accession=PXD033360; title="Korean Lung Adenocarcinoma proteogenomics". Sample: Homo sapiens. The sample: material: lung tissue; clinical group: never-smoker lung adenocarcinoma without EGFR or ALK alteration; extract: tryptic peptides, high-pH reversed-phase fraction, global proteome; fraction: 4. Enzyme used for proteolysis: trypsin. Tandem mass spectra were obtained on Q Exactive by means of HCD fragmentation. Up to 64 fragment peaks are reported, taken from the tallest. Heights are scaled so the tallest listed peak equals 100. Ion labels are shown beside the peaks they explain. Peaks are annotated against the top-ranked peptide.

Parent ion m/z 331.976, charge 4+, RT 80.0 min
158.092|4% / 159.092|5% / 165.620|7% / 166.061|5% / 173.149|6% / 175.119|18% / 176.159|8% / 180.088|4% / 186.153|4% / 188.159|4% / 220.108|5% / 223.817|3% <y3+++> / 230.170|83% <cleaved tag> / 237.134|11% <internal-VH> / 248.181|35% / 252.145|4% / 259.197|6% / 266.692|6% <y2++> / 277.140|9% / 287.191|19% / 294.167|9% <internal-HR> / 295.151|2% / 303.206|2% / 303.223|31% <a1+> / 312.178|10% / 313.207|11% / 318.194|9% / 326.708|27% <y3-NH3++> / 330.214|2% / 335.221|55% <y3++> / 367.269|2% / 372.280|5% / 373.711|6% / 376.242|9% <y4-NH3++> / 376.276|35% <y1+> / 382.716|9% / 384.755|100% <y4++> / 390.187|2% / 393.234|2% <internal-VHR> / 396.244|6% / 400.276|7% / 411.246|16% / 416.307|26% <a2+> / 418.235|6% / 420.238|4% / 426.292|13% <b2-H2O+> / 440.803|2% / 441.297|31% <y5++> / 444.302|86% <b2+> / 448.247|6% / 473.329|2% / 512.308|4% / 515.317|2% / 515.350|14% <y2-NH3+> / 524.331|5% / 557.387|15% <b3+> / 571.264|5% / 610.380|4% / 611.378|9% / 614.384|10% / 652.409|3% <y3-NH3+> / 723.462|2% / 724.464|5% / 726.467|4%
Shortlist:
1) [TMT6plex]-TLLVHRK[TMT6plex] - 98%
Mods: a TMT 6/10/11-plex tag on the N-terminus and a TMT 6/10/11-plex tag on K7
Monoisotopic mass: 1323.8756 Da
Matched intensity: 65%
Cleavages seen: 5 of 6
From protein: RNA-splicing ligase RtcB homolog (RTCB, Q9Y3I0)
Neutral mass: 1323.875 Da